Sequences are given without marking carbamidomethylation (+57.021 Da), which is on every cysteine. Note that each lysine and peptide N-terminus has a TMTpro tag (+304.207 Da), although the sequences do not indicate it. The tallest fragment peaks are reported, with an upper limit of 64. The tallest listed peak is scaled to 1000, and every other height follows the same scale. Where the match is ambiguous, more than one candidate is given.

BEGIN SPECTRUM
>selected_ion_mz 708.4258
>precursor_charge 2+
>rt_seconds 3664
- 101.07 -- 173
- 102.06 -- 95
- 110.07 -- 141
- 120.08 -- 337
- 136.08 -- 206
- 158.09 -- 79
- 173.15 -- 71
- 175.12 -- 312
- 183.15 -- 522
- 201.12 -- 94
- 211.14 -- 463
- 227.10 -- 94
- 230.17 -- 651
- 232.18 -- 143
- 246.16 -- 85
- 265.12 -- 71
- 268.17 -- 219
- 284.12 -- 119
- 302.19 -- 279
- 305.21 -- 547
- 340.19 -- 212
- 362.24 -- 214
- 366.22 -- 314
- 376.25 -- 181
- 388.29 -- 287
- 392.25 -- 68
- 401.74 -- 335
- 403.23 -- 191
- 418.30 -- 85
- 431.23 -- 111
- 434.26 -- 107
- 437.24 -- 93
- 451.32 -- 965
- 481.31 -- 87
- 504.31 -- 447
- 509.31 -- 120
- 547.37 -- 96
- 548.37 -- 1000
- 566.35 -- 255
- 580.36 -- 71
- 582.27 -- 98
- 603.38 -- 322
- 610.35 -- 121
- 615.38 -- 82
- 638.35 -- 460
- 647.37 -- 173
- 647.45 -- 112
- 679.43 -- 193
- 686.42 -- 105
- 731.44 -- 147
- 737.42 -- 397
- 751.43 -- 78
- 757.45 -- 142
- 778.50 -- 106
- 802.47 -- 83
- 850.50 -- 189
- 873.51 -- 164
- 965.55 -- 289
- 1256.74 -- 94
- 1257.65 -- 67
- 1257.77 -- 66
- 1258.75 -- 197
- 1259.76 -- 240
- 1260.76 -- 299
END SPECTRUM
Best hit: GFEVIDK (99%)
Calculated mass: 1414.8317 Da; Precursor mass error: +3.8 ppm; Cleavages seen: 6 of 6; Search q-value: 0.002; Precursor neutral mass: 1414.837 Da; Stretches of unproven order: none
Assigned peaks: 102.06 -> immonium E; 120.08 -> immonium F; 305.21 -> whole tag; 362.24 -> b1; 451.32 -> y1; 481.31 -> a2; 509.31 -> b2; 566.35 -> y2; 610.35 -> a3; 638.35 -> b3; 679.43 -> y3; 737.42 -> b4; 778.50 -> y4; 850.50 -> b5

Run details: Organism(s): Arabidopsis thaliana. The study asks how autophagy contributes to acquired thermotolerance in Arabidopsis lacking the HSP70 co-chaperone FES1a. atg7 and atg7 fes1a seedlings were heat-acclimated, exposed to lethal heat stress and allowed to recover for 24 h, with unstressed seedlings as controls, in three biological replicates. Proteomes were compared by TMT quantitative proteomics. The proteins underwent trypsin digestion. Fragment spectra were generated by HCD and measured on Q Exactive HF.